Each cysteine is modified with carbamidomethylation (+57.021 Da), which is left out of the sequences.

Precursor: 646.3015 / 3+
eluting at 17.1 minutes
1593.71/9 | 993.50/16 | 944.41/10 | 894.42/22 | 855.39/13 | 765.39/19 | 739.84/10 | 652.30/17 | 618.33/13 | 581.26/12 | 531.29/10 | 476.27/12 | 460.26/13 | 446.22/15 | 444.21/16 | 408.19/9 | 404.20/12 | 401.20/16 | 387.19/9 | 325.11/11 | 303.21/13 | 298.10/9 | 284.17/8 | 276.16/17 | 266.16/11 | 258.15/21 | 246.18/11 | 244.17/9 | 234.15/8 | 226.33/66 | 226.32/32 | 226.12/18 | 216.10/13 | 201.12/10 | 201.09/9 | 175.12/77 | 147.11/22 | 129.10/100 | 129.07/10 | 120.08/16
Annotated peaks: 129.10 [y1-18], 147.11 [y1], 216.10 [b2], 266.16 [y2-18], 284.17 [y2], 408.19 [b8^2], 444.21 [y3], 581.26 [y4], 652.30 [y5], 739.84 [y13^2], 765.39 [y6], 894.42 [y7], 944.41 [b9], 993.50 [y8], 1593.71 [y14]
Ranked matches:
1) TNKN(deam)GGNQEVEIAHCHK: very high
Mods: deamidation on N4 | Theoretical neutral mass: 1935.8857 Da | Intensity explained: 40% | Cleavages seen: 12 of 16 | Neutral mass: 1935.883 Da | Residues whose order the peaks leave open: T1-N2, G5-Q8

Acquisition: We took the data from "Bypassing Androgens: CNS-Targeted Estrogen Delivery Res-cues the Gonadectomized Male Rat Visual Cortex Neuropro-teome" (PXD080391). The sample originates from Rattus norvegicus. Sample conditions: strain: Brown Norway; material: visual cortex; treatment: orchiectomy. The digest was prepared with trypsin. The data come from Orbitrap Exploris 480.